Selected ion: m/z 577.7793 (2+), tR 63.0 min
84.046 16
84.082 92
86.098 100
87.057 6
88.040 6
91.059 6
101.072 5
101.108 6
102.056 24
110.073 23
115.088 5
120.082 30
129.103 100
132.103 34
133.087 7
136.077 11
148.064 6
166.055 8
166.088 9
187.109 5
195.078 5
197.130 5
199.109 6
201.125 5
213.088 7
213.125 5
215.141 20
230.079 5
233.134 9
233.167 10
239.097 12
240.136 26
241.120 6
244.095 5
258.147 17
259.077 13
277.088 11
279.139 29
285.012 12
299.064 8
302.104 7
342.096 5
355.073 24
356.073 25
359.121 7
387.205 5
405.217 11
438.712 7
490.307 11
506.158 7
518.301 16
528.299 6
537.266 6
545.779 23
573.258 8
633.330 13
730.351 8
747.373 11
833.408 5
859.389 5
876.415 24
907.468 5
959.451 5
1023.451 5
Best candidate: KEFIDNEM[Oxidation]I [75%]; else KEFIDNEM[Oxidation]L [20%]
Precursor neutral mass: 1153.544 Da
Marked peaks (first sequence): {"y1 +I": 132.103, "y2 +M[Oxidation]": 279.139, "b2 +KE": 258.147, "b3 +F": 405.217, "b4 +I": 518.301, "b5 +D": 633.330, "b6 +N": 747.373, "b7 +E": 876.415, "b7^2": 438.712, "b8 +M[Oxidation]": 1023.451, "y2-CH4SO": 215.141, "y5-CH4SO": 573.258, "y7-CH4SO": 833.408, "b2-H2O": 240.136, "b2-NH3": 241.120, "b3-H2O": 387.205, "b6-NH3": 730.351, "b7-NH3": 859.389, "b8-CH4SO": 959.451, "a1": 101.108, "a4": 490.307, "precursor-CH4SO^2": 545.779, "int DNE": 359.121, "int DNEM[Oxidation]": 506.158, "imm E-H2O": 84.046, "imm K-NH3": 84.082, "imm L/I": 86.098, "imm N": 87.057, "imm D": 88.040, "imm E": 102.056, "imm F": 120.082}

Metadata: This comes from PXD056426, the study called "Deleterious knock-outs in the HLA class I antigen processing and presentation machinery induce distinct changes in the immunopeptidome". The sample was sourced from Homo sapiens. The study examines how knocking out single genes of the HLA class I antigen processing and presentation machinery (B2M, TAP1, TAP2, TAPBP, IRF2, PDIA3, ERAP1, GANAB, SPPL3, CANX, CALR) in isogenic HAP1 cells changes the presented immunopeptidome compared with wild type cells. Three biological replicates per clone were immunoprecipitated for HLA-I peptides and measured by DDA and DIA, alongside shotgun proteomics. Sample details: strain: HAP1; material: cultured cells; extract: HLA class I immunopeptides (W6/32 immunoprecipitation). These peptides were analyzed without prior protease digestion. Fragment spectra were generated by HCD and measured on Q Exactive HF.